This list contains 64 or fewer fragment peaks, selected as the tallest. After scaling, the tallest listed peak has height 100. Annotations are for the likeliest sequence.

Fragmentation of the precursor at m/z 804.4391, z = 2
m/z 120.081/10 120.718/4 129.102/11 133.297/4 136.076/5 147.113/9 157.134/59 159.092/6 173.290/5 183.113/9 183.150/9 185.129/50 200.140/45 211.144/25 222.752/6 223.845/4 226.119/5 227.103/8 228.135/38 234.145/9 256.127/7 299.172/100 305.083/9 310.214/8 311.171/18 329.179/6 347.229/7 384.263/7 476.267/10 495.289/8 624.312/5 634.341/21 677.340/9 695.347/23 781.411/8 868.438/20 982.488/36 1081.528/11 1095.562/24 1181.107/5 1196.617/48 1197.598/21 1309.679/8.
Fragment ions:
147.113: y1 +K
234.145: y2 +S
347.229: y3 +L
476.267: y4 +E
634.341: y6 +GT
781.411: y7 +F
868.438: y8 +S
982.488: y9 +N
1095.562: y10 +L
1196.617: y11 +T
185.129: b2 +AI
299.172: b3 +N
129.102: y1-H2O
495.289: b5-H2O
157.134: a2
200.140: internal IN-CO
228.135: internal IN
311.171: internal NIT-H2O
329.179: internal NIT
120.081: Imm-F
Sequence: AINITLNSFGTELSK
Conf.: 99%
Modifications: none | Chemical formula: C71H118N18O24 | Mass error: +4.4 ppm | Source protein: V-type proton ATPase subunit (SMACR_08273, A0A8S8ZSC8) | Species: Sordaria macrospora | Observed mass: 1606.864 Da | Order taken from the database: A1-I2, G10-T11

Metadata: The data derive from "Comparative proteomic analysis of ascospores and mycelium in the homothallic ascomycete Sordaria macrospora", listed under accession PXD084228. The sample analysed here came from Sordaria macrospora. The sample: genotype: wild type; medium: SWG medium. The protease used was trypsin. The mass spectrometer used was Q Exactive HF, with HCD as the fragmentation method.